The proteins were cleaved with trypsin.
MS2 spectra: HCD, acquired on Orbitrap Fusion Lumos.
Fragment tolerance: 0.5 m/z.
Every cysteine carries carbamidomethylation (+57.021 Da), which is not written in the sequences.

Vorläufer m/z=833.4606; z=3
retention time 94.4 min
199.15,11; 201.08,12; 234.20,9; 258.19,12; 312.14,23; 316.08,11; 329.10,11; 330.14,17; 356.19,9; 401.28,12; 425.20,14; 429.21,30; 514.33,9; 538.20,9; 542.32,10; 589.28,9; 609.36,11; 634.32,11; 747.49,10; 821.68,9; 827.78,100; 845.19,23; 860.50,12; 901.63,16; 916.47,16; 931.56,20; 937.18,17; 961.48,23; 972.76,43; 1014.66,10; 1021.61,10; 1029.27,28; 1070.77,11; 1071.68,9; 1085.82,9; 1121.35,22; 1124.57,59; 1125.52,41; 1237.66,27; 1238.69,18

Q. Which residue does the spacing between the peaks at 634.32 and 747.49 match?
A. For a gap of 113.17, the match is leucine or isoleucine (L/I), with residue mass 113.08.

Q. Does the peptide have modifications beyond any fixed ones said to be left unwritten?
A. None.

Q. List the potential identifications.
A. {"QEALLAAISEKDANIALLELSASK": 0.99}

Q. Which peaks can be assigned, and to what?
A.
* 234.20 = y2
* 258.19 = b2
* 312.14 = b3-NH3
* 329.10 = b3
* 425.20 = b4-NH3
* 538.20 = b5-NH3
* 609.36 = b6-NH3
* 634.32 = y6
* 747.49 = y7
* 827.78 = precursor-H2O(3+)
* 845.19 = y16(2+)
* 860.50 = y8
* 901.63 = y17(2+)
* 931.56 = y9
* 937.18 = y18(2+)
* 972.76 = y19(2+)
* 1029.27 = y20(2+)
* 1085.82 = y21(2+)
* 1121.35 = y22(2+)
* 1124.57 = b22-H2O(2+) or b22-NH3(2+)